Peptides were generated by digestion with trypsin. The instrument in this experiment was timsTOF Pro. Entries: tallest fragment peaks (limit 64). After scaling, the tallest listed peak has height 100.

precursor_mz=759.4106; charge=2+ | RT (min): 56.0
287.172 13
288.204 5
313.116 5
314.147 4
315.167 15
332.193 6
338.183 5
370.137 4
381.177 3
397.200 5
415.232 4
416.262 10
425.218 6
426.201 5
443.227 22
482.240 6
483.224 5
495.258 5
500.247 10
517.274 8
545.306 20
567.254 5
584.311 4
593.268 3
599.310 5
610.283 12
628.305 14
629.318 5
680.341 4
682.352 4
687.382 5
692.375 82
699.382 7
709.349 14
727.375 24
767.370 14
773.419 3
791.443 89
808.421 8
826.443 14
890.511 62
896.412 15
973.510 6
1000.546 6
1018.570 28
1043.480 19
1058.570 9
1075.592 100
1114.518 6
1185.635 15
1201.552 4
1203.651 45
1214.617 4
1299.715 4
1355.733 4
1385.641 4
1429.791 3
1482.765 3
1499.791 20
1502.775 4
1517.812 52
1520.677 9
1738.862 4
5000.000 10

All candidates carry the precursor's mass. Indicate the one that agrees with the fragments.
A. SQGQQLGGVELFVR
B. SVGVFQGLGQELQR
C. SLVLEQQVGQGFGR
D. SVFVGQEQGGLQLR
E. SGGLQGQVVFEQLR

SGGLQGQVVFEQLR, candidate E. Matched b and y ions stand at 0 for A, 3 for B, 0 for C, 2 for D and 17 for E.

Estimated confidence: confident, 99%
Matched peaks:
287.172: a(4)
288.204: y(2)
314.147: internal-QGQ
315.167: b(4)
415.232: a(5)
416.262: y(3)
425.218: b(5)-H2O
426.201: b(5)-NH3
443.227: b(5)
482.240: b(6)-H2O
483.224: b(6)-NH3
500.247: b(6)
545.306: y(4)
628.305: b(7)
687.382: y(12)++
692.375: y(5)
699.382: a(8)
727.375: b(8)
791.443: y(6)
826.443: b(9)
890.511: y(7)
973.510: b(10)
1018.570: y(8)
1058.570: y(9)-NH3
1075.592: y(9)
1185.635: y(10)-H2O
1203.651: y(10)
1299.715: y(11)-NH3
1355.733: y(12)-H2O
1517.812: parent